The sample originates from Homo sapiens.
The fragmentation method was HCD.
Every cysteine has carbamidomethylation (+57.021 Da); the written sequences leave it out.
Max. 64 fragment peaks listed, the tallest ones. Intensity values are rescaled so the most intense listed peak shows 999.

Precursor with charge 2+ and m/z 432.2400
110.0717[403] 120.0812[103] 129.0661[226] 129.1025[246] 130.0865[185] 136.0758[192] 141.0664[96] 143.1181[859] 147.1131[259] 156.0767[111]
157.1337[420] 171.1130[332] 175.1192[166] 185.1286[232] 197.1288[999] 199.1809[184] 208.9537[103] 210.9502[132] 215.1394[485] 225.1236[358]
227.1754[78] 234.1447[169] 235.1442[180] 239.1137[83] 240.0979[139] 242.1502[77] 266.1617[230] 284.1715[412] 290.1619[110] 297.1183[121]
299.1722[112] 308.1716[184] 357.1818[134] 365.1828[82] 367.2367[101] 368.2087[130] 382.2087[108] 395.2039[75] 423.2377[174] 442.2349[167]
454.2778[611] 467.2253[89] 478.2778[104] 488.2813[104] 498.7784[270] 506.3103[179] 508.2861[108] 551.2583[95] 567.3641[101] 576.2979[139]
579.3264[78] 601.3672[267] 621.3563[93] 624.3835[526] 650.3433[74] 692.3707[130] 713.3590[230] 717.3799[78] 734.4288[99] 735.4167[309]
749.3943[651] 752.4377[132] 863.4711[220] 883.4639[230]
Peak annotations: 147.11 -> y1 | 284.17 -> y2 | 454.28 -> y4 | 567.36 -> y5 | 624.38 -> y6 | 752.44 -> y7 | 240.10 -> b2 | 297.12 -> b3 | 467.23 -> b5 | 129.10 -> y1-18 | 130.09 -> y1-17 | 266.16 -> y2-18 | 735.42 -> y7-17 | 368.21 -> y7-17(2+) | 423.24 -> precursor-18(2+) | 863.47 -> precursor | 299.17 -> internal-QGI | 308.17 -> internal-GLH | 110.07 -> immonium H
Ranked matches:
1. [-17.0265]-QQGIGLHK | confident
Calculated monoisotopic mass: 862.4661 Da; Protein match: Ataxin-1 (ATXN1, P54253); Protein positions: 72-79; Measured neutral mass: 862.465 Da; Order not fixed by the main ion series: none